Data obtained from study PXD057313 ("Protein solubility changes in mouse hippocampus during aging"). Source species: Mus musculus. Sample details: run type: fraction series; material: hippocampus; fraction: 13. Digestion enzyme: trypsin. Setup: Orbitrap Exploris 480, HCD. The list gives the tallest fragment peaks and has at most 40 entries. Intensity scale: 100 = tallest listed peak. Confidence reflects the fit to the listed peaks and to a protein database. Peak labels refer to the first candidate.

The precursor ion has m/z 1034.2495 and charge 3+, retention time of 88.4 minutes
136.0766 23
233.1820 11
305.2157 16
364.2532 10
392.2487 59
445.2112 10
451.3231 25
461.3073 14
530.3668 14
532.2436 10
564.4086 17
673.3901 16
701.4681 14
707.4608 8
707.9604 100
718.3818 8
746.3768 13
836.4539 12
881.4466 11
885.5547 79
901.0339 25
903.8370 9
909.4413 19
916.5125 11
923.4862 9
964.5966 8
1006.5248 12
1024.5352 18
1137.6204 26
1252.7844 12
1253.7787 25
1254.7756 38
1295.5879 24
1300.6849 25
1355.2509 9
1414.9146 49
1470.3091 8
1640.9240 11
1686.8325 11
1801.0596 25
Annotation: imm. Y (136.0766), intact tag (305.2157), a1 (364.2532), b1 (392.2487), int(PPSY) (445.2112), y1 (451.3231), a2 (461.3073), int(PK[TMTpro]) (530.3668), int(PPSYS) (532.2436), y2 (564.4086), b4 (673.3901), y3 (701.4681), y7^2 (707.9604), b5 (836.4539), y5 (885.5547), y11^2 (901.0339), y19^3 (903.8370), int(PSSDPK[TMTpro]) (916.5125), b6 (923.4862), int(PK[TMTpro]PSHL) (964.5966), b7-H2O (1006.5248), b7 (1024.5352), b8 (1137.6204), b9 (1300.6849), y19^2 (1355.2509), y7 (1414.9146), b13 (1686.8325), y11 (1801.0596)
Hits:
#1 [TMTpro]-SPPSYSTLYPSSDPK[TMTpro]PSHLK[TMTpro], 99%
PTMs: a TMTpro tag on the N-terminus, a TMTpro tag on K15 and a TMTpro tag on K20
Formula: C123[13C]21H225N27[15N]6O41
Calculated monoisotopic mass: 3099.7062 Da
Precursor mass error: +6.6 ppm
Matched intensity: 78%
Backbone bonds with an ion: 12 of 19
Species: Mus musculus